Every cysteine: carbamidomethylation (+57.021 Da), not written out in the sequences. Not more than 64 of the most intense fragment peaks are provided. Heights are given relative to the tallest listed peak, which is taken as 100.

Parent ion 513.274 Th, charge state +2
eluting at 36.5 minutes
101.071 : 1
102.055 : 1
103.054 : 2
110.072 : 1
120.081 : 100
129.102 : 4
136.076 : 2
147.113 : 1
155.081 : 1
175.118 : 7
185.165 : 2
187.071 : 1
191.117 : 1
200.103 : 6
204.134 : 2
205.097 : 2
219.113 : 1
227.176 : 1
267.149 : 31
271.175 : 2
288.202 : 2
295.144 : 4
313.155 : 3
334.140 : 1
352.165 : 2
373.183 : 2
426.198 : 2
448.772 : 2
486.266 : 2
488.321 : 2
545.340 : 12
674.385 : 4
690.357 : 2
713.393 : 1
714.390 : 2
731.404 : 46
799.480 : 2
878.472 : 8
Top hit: FFGEGTVLR [99%]
Modified residues: none; Molecular formula: C48H72N12O13; Backbone bonds with an ion: 7 of 8; Protein match: Cytosolic purine 5'-nucleotidase (NT5C2, P49902); Position in protein: 295-303; Species: Homo sapiens; Observed mass: 1024.533 Da
Annotation: 175.118 [y(1)] | 288.202 [y(2)] | 488.321 [y(4)] | 545.340 [y(5)] | 674.385 [y(6)] | 731.404 [y(7)] | 878.472 [y(8)] | 295.144 [b(2)] | 352.165 [b(3)] | 271.175 [y(2)-NH3] | 713.393 [y(7)-H2O] | 267.149 [a(2)] | 187.071 [GE internal] | 205.097 [FG internal] | 334.140 [FGE internal] | 102.055 [imm E] | 120.081 [imm F]

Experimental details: Source organism: Homo sapiens. Recorded for this sample: run type: fraction series; strain: HCCLM3; material: cells; health: hepatocellular carcinoma; method: Q Exactive, data-dependent LC-MS/MS. Peptide fragmentation: HCD.